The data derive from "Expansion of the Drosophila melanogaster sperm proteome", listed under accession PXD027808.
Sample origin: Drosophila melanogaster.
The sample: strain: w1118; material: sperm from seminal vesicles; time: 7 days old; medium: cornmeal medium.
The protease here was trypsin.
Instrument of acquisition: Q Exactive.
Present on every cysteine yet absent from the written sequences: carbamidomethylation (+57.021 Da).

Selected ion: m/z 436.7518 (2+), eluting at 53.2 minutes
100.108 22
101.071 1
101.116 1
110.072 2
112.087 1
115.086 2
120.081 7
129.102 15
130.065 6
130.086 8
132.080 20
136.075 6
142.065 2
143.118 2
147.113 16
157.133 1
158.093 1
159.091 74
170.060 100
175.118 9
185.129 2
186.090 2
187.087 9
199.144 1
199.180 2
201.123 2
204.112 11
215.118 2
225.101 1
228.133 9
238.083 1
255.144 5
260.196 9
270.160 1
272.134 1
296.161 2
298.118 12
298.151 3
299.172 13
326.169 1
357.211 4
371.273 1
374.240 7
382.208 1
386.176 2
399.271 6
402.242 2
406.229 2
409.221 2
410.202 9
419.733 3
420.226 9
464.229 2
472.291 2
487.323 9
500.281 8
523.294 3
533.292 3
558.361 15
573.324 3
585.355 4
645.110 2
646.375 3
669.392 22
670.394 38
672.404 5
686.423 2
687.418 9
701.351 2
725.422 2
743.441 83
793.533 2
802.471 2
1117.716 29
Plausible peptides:
1) WQALNIK (confident)
Modified residues: none
Matched intensity: 30%
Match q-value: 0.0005
Observed mass: 871.489 Da
Residues the ladder does not order: none
Identified fragments:
101.071: Imm-Q
129.102: y1-H2O
130.086: y1-NH3
147.113: y1
159.091: Imm-W
260.196: y2
298.118: b2-NH3
299.172: internal ALN
357.211: y3-NH3
374.240: y3
487.323: y4
558.361: y5
669.392: y6-NH3
686.423: y6